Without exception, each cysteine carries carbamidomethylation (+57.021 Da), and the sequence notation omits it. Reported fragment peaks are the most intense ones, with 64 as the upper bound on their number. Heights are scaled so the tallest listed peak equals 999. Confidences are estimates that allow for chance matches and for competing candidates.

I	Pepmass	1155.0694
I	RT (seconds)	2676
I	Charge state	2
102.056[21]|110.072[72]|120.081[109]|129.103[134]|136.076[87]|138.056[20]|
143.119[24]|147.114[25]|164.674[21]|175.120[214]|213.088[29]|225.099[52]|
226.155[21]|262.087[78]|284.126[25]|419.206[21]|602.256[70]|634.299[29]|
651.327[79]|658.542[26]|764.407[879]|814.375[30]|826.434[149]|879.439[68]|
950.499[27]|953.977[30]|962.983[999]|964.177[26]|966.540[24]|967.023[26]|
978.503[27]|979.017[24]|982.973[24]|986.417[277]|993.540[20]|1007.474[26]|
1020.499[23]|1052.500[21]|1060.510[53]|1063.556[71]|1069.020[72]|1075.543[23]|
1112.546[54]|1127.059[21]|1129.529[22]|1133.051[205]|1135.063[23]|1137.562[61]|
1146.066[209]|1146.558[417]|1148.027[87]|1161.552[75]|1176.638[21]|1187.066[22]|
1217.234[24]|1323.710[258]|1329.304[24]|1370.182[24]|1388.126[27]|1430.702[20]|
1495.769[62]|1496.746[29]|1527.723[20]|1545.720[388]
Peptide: ATPDGSERGDFLALDLGGTNFR
Estimated probability: 99%
PTMs: none
Elemental formula: C99H153N29O35
Calculated mass: 2308.1084 Da
Explained intensity: 74%
Protein match: Hexokinase-3 (HK3, P52790)
Location: 528-549
Residues whose order the peaks leave open: A1-T2, G5-E7, G9-D10, A13-L14, G17-F21
Assigned peaks: y1 at 175.12; y6 at 651.33; y7 at 764.41; y8 at 879.44; y10 at 1063.56; y11 at 1176.64; y12 at 1323.71; y14 at 1495.77; y15(2+) at 826.43; y18(2+) at 962.98; y19(2+) at 1020.50; y20(2+) at 1069.02; b8 at 814.38; b10 at 986.42; b14 at 1430.70; b15 at 1545.72; y3-17 at 419.21; y6-17 at 634.30; y18-18(2+) at 953.98; y20-17(2+) at 1060.51; b15-18 at 1527.72; parent-18(2+) at 1146.07; parent-17(2+) at 1146.56; internal PD at 213.09; imm. E at 102.06; imm. F at 120.08

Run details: This one is from Homo sapiens. Recorded for this sample: material: macrophage secretome; strain: primary macrophages; method: LC-MS/MS, Q Exactive. Digested with trypsin. Fragmentation used: HCD.